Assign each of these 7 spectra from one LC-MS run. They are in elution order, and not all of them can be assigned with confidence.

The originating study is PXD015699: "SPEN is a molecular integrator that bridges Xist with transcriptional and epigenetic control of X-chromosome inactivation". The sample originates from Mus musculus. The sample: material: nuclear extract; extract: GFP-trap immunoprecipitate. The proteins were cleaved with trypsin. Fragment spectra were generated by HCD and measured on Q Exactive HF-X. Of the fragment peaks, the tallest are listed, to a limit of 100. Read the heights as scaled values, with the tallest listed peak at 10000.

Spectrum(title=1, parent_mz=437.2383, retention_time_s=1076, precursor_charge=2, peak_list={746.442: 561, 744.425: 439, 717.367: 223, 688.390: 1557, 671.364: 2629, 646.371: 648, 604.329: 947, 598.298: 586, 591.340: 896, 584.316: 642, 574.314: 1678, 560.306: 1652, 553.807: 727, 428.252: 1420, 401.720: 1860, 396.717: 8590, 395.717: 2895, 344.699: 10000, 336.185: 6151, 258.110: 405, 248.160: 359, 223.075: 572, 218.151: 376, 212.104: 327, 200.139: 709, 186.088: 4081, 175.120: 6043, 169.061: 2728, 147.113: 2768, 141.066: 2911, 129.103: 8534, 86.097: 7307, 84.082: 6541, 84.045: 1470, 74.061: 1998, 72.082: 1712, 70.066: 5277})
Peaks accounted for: 175.120 y1+, 591.340 y4+, 688.390 y5+, 344.699 y5++, 401.720 y6++, 186.088 b2+, 574.314 y4-NH3+, 671.364 y5-NH3+, 336.185 y5-NH3++, 169.061 b2-NH3+, 212.104 int(NP), 70.066 imm. P
Suggested sequence: ANPPRYR
Posterior probability: 0.70
Lower-ranked matches: other 0.30

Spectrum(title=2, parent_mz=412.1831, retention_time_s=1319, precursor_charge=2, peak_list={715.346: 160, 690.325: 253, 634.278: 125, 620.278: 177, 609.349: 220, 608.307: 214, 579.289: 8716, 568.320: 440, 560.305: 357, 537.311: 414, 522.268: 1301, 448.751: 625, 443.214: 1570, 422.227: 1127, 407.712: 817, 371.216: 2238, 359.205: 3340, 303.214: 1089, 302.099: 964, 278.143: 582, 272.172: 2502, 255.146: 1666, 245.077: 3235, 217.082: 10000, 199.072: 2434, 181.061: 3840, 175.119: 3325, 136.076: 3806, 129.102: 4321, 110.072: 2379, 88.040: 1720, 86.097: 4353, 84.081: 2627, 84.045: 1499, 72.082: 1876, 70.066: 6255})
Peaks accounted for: -
Suggested sequence: no reliable match

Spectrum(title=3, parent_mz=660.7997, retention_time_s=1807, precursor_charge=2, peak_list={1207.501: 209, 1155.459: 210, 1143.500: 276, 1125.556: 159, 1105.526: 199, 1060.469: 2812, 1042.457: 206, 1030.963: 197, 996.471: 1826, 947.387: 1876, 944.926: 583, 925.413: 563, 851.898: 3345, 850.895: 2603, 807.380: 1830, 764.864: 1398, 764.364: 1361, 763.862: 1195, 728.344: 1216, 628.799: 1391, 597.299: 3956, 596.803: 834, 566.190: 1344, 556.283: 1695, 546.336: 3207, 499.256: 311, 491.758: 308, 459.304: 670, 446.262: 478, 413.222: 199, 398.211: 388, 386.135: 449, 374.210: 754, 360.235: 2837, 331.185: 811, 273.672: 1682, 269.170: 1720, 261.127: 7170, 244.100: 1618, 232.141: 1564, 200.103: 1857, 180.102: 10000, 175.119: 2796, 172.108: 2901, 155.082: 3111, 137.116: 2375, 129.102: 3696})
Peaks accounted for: -
Suggested sequence: unassigned

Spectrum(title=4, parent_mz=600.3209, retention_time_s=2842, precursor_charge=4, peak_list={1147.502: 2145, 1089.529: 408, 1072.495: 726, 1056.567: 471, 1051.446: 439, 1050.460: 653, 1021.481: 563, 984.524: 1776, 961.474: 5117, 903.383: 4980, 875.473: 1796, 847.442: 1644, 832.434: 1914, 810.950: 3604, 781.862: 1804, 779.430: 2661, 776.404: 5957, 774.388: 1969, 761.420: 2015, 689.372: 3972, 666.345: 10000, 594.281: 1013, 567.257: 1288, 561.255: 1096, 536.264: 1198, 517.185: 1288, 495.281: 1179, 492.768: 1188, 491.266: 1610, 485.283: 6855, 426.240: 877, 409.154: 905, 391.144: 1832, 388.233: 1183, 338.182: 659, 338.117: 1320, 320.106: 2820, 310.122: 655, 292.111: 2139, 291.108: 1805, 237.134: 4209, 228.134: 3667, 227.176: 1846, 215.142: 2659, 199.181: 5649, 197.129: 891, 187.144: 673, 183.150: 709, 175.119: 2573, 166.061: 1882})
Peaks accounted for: -
Suggested sequence: no peptide assigned

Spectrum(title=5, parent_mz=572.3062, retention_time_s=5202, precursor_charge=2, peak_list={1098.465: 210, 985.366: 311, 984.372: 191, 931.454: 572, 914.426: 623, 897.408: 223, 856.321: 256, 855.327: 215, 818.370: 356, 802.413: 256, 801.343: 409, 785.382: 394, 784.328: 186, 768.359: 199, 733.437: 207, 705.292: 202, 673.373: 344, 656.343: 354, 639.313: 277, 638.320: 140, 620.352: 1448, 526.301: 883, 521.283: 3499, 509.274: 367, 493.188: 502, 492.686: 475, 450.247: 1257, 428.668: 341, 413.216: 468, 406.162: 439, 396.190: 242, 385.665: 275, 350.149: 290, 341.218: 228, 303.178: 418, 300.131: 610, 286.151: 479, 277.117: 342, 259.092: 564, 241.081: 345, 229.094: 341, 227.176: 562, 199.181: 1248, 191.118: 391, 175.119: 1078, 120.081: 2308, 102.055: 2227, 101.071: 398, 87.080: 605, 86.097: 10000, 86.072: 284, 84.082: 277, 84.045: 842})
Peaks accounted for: -
Suggested sequence: unknown

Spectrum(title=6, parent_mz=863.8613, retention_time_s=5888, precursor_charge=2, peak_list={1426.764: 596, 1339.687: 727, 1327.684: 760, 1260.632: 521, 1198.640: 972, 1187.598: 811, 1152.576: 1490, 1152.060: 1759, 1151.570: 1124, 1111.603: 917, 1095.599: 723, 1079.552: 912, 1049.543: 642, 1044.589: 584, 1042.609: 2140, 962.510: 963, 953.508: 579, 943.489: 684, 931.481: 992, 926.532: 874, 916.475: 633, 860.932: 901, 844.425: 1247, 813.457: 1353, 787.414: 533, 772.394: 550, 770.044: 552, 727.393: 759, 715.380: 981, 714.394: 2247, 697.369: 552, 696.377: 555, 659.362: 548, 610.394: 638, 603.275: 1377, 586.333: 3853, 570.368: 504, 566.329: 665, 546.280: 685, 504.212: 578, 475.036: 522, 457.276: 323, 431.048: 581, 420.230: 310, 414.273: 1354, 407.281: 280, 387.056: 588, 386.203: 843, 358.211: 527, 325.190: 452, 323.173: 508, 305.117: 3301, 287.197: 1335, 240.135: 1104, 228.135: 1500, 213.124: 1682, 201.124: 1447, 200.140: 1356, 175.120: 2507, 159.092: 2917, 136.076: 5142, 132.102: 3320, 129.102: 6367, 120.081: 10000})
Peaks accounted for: -
Suggested sequence: none found

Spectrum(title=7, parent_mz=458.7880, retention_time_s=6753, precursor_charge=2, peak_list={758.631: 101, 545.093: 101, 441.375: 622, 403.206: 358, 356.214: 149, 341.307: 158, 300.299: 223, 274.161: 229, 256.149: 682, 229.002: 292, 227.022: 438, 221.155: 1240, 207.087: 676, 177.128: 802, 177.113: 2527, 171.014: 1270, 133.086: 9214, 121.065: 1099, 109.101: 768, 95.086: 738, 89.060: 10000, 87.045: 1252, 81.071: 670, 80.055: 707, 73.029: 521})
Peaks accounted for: -
Suggested sequence: none found